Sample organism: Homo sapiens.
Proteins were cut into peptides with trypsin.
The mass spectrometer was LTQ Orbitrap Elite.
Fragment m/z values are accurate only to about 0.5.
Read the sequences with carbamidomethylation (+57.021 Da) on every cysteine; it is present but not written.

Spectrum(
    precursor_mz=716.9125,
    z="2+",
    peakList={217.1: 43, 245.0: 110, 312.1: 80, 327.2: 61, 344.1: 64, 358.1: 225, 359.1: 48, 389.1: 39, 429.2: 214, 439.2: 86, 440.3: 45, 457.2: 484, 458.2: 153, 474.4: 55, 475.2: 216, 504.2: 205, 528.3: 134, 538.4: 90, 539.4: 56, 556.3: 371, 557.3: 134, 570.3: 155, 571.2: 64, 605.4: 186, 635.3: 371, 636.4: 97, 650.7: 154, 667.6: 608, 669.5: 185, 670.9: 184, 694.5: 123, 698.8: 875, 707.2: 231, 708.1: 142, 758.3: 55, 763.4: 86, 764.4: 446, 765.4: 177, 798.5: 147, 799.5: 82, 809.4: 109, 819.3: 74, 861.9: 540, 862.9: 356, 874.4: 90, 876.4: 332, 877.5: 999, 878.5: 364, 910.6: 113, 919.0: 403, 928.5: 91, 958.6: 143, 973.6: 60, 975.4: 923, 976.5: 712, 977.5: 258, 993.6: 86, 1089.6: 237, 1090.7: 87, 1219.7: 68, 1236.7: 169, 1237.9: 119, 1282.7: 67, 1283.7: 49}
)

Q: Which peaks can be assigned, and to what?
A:
y4	475.2
y5	635.3
y6	764.4
y7	877.5
y8	976.5
y9	1089.6
y10	1236.7
y11++	667.6
b3	344.1
b4	457.2
b5	556.3
b6	669.5
b7	798.5
b11	1282.7
y10-NH3	1219.7
b3-NH3	327.2
b5-H2O	538.4
a4	429.2
a5	528.3
b4-H2O or y7++	439.2
b8 or y8-H2O	958.6
b5 M+1	557.3
y5 M+1	636.4
y6 M+1	765.4
b7 M+1	799.5
y7 M+1	878.5
y8 M+1	977.5
y9 M+1	1090.7
y10 M+1	1237.9
b11 M+1	1283.7

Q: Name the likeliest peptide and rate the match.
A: VPFLVLECPNLK(+4)
Posterior probability: 99%

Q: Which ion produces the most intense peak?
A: At m/z 877.5 the ion is y7, which denotes the last 7 residues (LECPNLK), charge 1+.

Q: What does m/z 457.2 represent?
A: m/z 457.2 is due to b4, that is, the first 4 residues (VPFL), charge 1+.

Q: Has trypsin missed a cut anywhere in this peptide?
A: Count: 0.

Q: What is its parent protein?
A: Oligosaccharyltransferase complex subunit OSTC (OSTC, Q9NRP0), residues 7 to 18.